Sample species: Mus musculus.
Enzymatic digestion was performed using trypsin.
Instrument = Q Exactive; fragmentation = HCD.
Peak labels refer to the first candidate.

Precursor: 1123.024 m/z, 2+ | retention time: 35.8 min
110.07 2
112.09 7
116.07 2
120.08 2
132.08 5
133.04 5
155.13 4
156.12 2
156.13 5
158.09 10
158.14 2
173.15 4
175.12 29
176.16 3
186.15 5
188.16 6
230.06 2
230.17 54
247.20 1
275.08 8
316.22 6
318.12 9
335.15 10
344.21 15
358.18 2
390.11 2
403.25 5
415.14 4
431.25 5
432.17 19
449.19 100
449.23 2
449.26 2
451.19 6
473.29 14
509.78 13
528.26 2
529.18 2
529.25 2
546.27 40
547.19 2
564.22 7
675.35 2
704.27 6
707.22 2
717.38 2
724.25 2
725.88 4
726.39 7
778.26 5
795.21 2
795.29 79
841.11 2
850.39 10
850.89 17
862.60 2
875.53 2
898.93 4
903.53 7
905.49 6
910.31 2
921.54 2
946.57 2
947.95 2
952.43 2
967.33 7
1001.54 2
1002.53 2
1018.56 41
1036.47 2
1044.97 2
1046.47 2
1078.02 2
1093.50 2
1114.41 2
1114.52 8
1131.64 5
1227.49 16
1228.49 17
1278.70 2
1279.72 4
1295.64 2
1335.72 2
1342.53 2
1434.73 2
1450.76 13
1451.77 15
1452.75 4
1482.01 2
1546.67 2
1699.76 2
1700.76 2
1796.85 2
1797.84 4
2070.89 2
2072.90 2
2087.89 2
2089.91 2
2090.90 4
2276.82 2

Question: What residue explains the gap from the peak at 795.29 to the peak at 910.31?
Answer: The residue mass of aspartate (D) is 115.03, which matches the gap of 115.02.

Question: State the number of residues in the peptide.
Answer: It has 15 residues.

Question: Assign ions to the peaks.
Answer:
  112.09 imm. R-NH3
  120.08 imm. F
  133.04 imm. C(cam)
  158.09 y1-NH3
  175.12 y1
  230.17 intact tag
  275.08 internal-NC[Carbamidomethyl]
  316.22 a1
  318.12 y2-NH3
  335.15 y2
  344.21 b1
  390.11 internal-C[Carbamidomethyl]DN
  403.25 a2
  431.25 b2
  432.17 y3-NH3
  449.19 y3
  473.29 internal-DK[TMT6plex]
  528.26 b3-H2O
  529.25 b3-NH3
  546.27 b3
  547.19 y4-NH3
  564.22 y4
  675.35 internal-SDK[TMT6plex]D
  707.22 y5-NH3
  717.38 b9-NH3²⁺
  724.25 y5
  725.88 b9²⁺
  726.39 b9²⁺ M+1
  778.26 y6-NH3
  795.29 y6
  850.39 y12²⁺
  850.89 y12²⁺ M+1
  875.53 a4
  898.93 b12²⁺
  903.53 b4
  910.31 y7
  967.33 y8
  1001.54 b5-NH3
  1018.56 b5
  1114.41 y9
  1114.52 precursor-NH3²⁺
  1131.64 b6
  1227.49 y10
  1228.49 y10 M+1
  1278.70 b7
  1335.72 b8
  1450.76 b9
  1451.77 b9 M+1
  1699.76 y12
  1700.76 y12 M+1
  1796.85 b12

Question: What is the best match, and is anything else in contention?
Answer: [TMT6plex]-NSDK[TMT6plex]DIFGDAC[Carbamidomethyl]DNC[Carbamidomethyl]R
Match confidence: near certain
Competing matches: none in contention

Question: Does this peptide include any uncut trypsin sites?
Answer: Yes, 1; the enzyme did not cut after K4.

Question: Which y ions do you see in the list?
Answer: y1, y2, y3, y4, y5, y6, y7, y8, y9, y10 and y12.

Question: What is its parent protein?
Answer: Thrombospondin-4 (Thbs4, Q9Z1T2), residues 535 to 549.

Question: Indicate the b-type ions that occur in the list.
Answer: b1, b2, b3, b4, b5, b6, b7, b8, b9 and b12.